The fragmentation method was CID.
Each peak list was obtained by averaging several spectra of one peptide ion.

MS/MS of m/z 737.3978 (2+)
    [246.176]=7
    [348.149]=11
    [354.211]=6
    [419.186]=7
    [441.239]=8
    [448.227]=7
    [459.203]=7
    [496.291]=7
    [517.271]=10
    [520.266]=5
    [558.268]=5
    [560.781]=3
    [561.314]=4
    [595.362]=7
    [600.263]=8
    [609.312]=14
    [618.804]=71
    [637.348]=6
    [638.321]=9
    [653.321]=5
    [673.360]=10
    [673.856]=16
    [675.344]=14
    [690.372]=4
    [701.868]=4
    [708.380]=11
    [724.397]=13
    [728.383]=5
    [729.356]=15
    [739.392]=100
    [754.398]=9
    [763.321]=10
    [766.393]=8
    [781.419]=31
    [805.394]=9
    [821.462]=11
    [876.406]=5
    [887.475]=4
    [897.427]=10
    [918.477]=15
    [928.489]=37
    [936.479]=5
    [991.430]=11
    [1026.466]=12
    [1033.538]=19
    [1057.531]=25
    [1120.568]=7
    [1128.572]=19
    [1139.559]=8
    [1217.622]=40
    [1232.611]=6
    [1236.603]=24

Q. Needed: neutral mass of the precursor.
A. 1472.781 Da, i.e. (m/z − 1.00728) × 2.

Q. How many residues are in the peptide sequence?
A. 14 amino acid residues.

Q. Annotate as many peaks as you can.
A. 448.227 (y4), 561.314 (y5 +L), 708.380 (y6 +F), 821.462 (y7 +I), 936.479 (y8 +D), 1033.538 (y9 +P), 517.271 (y9^2+), 1120.568 (y10 +S), 560.781 (y10^2+), 1217.622 (y11 +P), 609.312 (y11^2+), 673.360 (y12^2+ +K), 701.868 (y13^2+ +G), 354.211 (b4), 441.239 (b5 +S), 653.321 (b7 +PD), 766.393 (b8 +I), 918.477 (y8-18), 728.383 (parent-18^2+), 673.856 (y12^2+ isotope)

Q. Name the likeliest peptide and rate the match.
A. AGKPSPDIFLAAMR
Assignment confidence: almost certain

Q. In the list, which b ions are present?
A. b4, b5, b7 and b8.

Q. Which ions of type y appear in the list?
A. y4, y5, y6, y7, y8, y9, y10, y11, y12 and y13.